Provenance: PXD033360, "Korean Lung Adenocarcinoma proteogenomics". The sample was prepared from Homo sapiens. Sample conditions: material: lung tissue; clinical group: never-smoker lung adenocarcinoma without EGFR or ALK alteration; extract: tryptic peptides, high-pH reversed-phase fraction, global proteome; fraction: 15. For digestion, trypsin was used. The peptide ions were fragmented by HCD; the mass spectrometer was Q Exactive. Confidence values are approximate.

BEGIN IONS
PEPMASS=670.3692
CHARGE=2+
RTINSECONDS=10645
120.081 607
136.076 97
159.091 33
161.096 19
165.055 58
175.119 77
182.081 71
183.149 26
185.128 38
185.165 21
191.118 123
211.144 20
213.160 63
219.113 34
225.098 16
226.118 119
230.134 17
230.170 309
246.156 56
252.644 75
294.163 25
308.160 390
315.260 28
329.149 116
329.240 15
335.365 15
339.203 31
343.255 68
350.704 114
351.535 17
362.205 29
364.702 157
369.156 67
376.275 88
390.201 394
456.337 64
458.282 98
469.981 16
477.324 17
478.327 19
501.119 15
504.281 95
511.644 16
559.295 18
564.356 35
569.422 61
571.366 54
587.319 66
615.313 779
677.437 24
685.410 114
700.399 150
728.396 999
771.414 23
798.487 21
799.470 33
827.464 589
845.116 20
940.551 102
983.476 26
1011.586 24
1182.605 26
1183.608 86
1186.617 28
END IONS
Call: (+229.16)-C(+57.02)PQIVIAFY 0.99
Calculated monoisotopic mass: 1338.7209 Da | Mass error: +2.2 ppm | Stretches of unproven order: P2-Q3
Annotation: 182.081 y1, 329.149 y2, 390.201 b1, 615.313 b3, 728.396 b4, 827.464 b5, 940.551 b6, 1011.586 b7, 362.205 a1, 587.319 a3, 700.399 a4, 799.470 a5, 185.128 internal IA, 185.165 internal IV-CO, 191.118 internal AF-CO, 213.160 internal IV, 219.113 internal AF, 226.118 internal PQ, 339.203 internal PQI, 120.081 immonium F, 136.076 immonium Y, 230.170 intact tag